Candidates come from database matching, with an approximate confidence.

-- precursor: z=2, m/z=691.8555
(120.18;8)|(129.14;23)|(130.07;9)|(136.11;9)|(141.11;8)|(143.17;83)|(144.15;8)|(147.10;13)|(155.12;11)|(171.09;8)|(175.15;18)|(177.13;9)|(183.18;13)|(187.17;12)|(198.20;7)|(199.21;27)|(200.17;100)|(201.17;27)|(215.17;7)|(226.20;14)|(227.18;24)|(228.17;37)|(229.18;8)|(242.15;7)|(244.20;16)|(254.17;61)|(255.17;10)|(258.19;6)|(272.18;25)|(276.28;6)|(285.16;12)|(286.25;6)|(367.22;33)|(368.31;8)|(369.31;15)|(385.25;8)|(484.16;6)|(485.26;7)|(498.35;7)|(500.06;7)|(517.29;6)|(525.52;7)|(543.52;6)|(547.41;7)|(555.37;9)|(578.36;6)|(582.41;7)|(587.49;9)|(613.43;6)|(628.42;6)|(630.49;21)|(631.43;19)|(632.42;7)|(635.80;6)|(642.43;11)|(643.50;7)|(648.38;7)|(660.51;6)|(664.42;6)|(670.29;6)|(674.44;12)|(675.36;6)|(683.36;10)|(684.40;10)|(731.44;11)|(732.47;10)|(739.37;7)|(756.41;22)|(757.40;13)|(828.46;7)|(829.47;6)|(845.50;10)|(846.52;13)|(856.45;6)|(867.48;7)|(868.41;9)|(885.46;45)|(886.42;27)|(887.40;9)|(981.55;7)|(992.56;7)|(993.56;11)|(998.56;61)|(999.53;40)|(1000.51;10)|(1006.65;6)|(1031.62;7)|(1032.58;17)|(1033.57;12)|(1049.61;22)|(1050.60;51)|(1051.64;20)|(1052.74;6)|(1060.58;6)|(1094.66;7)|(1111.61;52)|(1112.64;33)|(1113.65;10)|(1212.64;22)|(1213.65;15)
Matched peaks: 143.17 is a1; 171.09 is b1; 175.15 is y1; 244.20 is a2; 254.17 is b2-H2O; 272.18 is b2; 367.22 is b3-H2O; 368.31 is b3-H2O isotope; 369.31 is y3; 385.25 is b3; 555.37 is y5; 642.43 is y6; 739.37 is y7-NH3; 756.41 is y7; 757.40 is y7 isotope; 828.46 is b7; 868.41 is y8-NH3 or b8-NH3; 885.46 is y8; 886.42 is y8 isotope; 981.55 is y9-NH3; 998.56 is y9; 999.53 is y9 isotope; 1094.66 is y10-NH3; 1111.61 is y10; 1112.64 is y10 isotope; 1212.64 is y11; 1213.65 is y11 isotope
Possible sequences:
#1 [Carbamidomethyl]-LTIIENSGEGHR [good]
Modifications: carbamidomethylation on the N-terminus
Elemental formula: C57H95N19O21
Mass error: +1.1 ppm
Intensity explained: 43%
Cleavages seen: 9 of 11
From protein: Uncharacterized protein (A0A913WWE5)
Location: 1563-1574
Stretches of unproven order: G8-E9, G10-H11

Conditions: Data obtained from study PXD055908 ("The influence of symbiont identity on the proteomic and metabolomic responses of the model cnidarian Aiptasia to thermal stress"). Organism(s): Exaiptasia diaphana. Sample conditions: material: host tissue fraction (symbionts removed). Proteins were subjected to digestion with trypsin. For these measurements the instrument was Orbitrap Fusion Lumos and fragmentation was done by HCD. The fragment scans are low resolution (about ±0.5 m/z).